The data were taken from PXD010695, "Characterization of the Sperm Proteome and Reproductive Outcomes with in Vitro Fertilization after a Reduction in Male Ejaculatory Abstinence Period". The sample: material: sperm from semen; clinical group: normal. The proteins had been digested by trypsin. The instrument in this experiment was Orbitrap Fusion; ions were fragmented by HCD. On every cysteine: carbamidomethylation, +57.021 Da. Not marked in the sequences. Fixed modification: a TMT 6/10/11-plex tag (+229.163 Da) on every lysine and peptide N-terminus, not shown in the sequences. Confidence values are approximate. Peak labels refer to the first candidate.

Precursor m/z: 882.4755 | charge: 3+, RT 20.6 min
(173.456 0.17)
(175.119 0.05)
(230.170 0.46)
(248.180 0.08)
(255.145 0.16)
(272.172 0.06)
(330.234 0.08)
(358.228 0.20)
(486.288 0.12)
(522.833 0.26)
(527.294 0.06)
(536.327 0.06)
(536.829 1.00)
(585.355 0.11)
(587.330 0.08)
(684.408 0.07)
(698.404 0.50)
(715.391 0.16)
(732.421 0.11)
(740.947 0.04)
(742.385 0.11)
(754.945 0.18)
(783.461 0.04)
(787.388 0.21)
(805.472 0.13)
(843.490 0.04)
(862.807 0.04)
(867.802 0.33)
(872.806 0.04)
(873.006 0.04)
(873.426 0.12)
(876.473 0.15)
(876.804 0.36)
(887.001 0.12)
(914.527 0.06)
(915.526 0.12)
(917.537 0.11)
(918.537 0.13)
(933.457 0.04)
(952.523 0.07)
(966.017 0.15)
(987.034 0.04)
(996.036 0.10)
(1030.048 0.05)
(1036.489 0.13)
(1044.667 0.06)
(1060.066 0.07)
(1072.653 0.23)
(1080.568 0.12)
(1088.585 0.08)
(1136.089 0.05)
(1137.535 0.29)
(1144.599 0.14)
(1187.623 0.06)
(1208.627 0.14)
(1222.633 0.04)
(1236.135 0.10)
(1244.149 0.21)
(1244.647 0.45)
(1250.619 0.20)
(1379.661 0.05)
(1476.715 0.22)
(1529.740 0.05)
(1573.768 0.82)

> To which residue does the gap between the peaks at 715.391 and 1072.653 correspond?
Subtraction gives 357.262, which matches the residue mass of lysine (K) with a TMT 6/10/11-plex tag (357.258).

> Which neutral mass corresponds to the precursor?
Take the m/z, subtract 1.00728, multiply what remains by 3, and you get 2644.405 Da.

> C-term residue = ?
R, that is, arginine.

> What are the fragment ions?
175.119 -> y1 +R | 272.172 -> y2 +P | 527.294 -> y5 +GPT | 742.385 -> y7 +SQ | 873.426 -> y8 +M | 1036.489 -> y9 +Y | 1137.535 -> y10 +T | 1250.619 -> y11 +I | 1379.661 -> y12 +E | 1476.715 -> y13 +P | 1573.768 -> y14 +P | 787.388 -> y14++ | 966.017 -> y15++ +K | 1030.048 -> y16++ +Q | 1080.568 -> y17++ +T | 1144.599 -> y18++ +Q | 358.228 -> b1 +Q | 486.288 -> b2 +Q | 587.330 -> b3 +T | 715.391 -> b4 +Q | 1072.653 -> b5 +K | 536.829 -> b5++ | 585.355 -> b6++ +P | 698.404 -> b8++ +PE | 754.945 -> b9++ +I | 805.472 -> b10++ +T | 887.001 -> b11++ +Y | 952.523 -> b12++ +M | 996.036 -> b13++ +S | 1060.066 -> b14++ +Q | 1088.585 -> b15++ +G | 1187.623 -> b17++ +PT | 255.145 -> y2-NH3 | 1136.089 -> y18-NH3++ | 987.034 -> b13-H2O++ | 330.234 -> a1 | 876.473 -> prec-H2O+++ | 876.804 -> prec-NH3+++ | 230.170 -> intact tag

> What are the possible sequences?
- QQTQKPPEITYMSQGPTPR (99%)

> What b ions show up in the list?
b1, b2, b3, b4, b5, b6, b8, b9, b10, b11, b12, b13, b14, b15 and b17.

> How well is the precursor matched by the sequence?
The expected m/z is 882.4756, making the error -0.1 ppm.

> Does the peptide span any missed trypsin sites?
No missed sites.

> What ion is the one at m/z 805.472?
m/z 805.472 is b10++: the first 10 residues (QQTQKPPEIT), charge 2+.